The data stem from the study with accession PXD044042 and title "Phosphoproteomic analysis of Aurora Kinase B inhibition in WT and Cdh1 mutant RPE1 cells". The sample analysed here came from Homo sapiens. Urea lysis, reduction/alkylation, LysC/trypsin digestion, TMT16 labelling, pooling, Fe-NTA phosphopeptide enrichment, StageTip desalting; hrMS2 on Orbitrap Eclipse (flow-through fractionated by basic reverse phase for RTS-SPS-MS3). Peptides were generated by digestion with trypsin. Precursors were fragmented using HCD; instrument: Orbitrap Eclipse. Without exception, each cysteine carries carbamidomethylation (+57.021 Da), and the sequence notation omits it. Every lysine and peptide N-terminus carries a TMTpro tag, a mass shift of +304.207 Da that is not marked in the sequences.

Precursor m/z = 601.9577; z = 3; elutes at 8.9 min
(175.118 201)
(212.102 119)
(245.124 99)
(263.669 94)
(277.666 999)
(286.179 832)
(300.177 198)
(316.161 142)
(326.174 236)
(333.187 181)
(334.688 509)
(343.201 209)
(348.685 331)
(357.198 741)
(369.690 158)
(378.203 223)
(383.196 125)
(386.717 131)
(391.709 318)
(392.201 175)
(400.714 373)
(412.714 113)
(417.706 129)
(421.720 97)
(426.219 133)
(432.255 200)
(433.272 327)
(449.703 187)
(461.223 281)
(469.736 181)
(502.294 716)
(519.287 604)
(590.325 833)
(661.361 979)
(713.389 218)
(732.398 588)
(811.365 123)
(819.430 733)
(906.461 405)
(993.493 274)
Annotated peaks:
175.118: y1
333.187: y3
432.255: y4
519.287: y5
590.325: y6
661.361: y7
732.398: y8
819.430: y9
906.461: y10
993.493: y11
433.272: b1
811.365: b4
245.124: y2-NH3
316.161: y3-NH3
502.294: b2-H3PO4
713.389: b4-H3PO4
212.102: internal-PN
Top candidate: QS[Phospho]PNSSSAAASVASR (high, 99%)
Elemental formula: C63[13C]7H120N21[15N]2O30P
Theoretical neutral mass: 1802.8485 Da
Mass error: +1.6 ppm
Share of listed intensity explained: 50%
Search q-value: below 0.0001
Protein match: Probable E3 ubiquitin-protein ligase IRF2BPL (IRF2BPL, Q9H1B7)
Protein positions: 214-228
Protein's organism: Homo sapiens
Order not shown by the fragments: S2-N4, A13-S14